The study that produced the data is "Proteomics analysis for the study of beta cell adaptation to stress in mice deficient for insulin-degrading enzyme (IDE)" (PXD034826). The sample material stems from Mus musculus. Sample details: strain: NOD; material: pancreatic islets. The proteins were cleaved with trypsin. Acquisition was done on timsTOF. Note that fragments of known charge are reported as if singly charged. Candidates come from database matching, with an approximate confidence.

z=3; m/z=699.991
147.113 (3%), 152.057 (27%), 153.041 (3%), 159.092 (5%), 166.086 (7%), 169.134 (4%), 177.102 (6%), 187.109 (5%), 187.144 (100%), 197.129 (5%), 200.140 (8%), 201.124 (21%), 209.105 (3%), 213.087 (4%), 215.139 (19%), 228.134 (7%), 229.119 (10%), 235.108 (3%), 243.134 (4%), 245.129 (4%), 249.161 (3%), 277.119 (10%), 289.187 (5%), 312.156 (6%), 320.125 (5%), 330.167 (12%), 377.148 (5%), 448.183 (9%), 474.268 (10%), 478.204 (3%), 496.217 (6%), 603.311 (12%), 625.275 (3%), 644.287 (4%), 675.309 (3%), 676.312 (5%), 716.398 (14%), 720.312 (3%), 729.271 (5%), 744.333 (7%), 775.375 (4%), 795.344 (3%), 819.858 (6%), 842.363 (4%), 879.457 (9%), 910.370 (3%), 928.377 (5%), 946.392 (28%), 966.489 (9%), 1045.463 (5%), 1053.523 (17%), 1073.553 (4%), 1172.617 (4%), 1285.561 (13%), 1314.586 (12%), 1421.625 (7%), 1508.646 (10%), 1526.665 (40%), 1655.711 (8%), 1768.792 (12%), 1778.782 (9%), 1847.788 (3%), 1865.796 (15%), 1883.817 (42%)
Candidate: none found
Neutral mass: 2096.951 Da